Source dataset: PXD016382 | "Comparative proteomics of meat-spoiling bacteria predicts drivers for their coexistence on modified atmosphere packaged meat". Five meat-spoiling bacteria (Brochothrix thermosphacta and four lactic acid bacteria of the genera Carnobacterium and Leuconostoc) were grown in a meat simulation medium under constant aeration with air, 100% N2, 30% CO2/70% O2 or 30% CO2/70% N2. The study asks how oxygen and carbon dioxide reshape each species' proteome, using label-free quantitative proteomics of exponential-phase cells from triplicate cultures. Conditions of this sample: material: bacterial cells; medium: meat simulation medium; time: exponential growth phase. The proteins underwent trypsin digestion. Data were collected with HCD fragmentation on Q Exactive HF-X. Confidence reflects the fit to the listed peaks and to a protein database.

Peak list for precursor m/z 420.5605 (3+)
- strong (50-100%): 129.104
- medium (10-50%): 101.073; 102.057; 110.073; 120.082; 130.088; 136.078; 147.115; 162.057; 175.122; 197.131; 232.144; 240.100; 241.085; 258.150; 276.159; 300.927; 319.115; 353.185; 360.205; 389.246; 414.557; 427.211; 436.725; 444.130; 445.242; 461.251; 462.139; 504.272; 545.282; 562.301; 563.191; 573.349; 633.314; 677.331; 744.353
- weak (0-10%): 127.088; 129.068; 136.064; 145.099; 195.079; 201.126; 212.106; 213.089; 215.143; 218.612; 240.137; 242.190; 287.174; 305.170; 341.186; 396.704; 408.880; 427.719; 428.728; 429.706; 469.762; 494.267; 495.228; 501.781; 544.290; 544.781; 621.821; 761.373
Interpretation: QELKQEDIEK (secure)
PTMs: none
Elemental formula: C53H90N14O21
Calculated monoisotopic mass: 1258.6405 Da
Mass error: +15.2 ppm
Explained intensity: 44%
Bonds covered: 8 of 9
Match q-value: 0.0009
From protein: ATP-dependent helicase/deoxyribonuclease subunit B (addB, A0A2X0QQK9)
Position in protein: 1014-1023
Measured neutral mass: 1258.660 Da
Ion assignments: 147.115 y1, 276.159 y2, 389.246 y3, 504.272 y4, 633.314 y5, 761.373 y6, 445.242 y7++, 501.781 y8++, 129.104 y1-H2O, 130.088 y1-NH3, 258.150 y2-H2O, 744.353 y6-NH3, 436.725 y7-NH3++, 240.100 b2-H2O, 241.085 b2-NH3, 353.185 b3-H2O, 305.170 b5-H2O++, 427.211 b7-H2O++, 101.073 a1, 414.557 parent-H2O+++, 102.057 immonium E